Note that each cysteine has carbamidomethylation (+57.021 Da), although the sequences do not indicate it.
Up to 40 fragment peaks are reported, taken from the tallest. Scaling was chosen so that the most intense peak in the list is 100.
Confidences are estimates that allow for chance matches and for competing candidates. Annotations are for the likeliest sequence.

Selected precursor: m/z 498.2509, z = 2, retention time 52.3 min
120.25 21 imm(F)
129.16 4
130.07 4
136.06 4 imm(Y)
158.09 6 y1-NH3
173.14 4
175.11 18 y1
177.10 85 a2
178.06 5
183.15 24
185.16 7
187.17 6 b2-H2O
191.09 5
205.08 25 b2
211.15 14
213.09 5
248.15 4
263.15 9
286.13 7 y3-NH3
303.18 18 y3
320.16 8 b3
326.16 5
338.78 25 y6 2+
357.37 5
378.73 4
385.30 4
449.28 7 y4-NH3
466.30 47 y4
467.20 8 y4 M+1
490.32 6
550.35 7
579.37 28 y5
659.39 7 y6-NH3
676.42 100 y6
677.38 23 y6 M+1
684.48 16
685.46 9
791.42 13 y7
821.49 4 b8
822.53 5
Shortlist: {"GFDPLYGAR": "firm"}
Modifications: none | Calculated mass: 994.4872 Da | Mass error: +0.0 ppm | Matched intensity: 76% | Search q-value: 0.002 | From protein: Chaperone protein ClpB (clpB, I7G296) | Organism: Mycolicibacterium smegmatis | Order not shown by the fragments: G1-F2, G7-A8

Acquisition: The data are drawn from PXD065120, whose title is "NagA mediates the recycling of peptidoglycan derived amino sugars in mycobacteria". The sample is from Mycolicibacterium smegmatis. The sample: material: whole cells; medium: Middlebrook 7H9; time: mid-exponential phase (OD600 0.8); genotype: wild type. Protease used: trypsin. The peptides were measured on Orbitrap Fusion. Fragments were measured at unit resolution, so match them within 0.5 m/z.